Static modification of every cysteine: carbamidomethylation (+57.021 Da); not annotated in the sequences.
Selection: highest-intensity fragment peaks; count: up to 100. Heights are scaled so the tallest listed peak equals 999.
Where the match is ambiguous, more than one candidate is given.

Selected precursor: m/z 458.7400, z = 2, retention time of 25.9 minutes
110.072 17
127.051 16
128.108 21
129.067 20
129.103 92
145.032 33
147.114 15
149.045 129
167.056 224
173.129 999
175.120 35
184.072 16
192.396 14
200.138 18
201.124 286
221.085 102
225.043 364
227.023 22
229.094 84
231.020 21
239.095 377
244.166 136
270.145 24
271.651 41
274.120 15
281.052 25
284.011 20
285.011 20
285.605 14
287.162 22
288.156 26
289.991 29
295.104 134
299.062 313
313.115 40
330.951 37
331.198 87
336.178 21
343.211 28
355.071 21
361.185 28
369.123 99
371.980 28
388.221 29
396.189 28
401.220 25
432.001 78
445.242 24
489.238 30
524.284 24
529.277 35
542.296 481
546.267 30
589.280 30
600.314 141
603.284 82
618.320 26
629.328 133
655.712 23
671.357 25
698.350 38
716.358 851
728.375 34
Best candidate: SLSSPGGPSK
Certainty: 0.99
Calculated mass: 915.4662 Da; Precursor mass error: -0.8 ppm; Intensity explained: 51%; From protein: Tether containing UBX domain for GLUT4 (ASPSCR1, Q9BZE9); Position in protein: 272-281; Observed mass: 915.465 Da; Stretches of unproven order: S1-L2, P8-S9
What each peak is:
y1-H2O	129.103
y1	147.114
a2	173.129
b2	201.124
b3-H2O	270.145
y6++	271.651
b3	288.156
y3	331.198
y4	388.221
PGGPS internal	396.189
y5	445.242
y6-H2O	524.284
y6	542.296
y7	629.328
y8-H2O	698.350
y8	716.358

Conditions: The origin of the sample is Homo sapiens. Proteolytic enzyme: trypsin. Precursors were fragmented using HCD.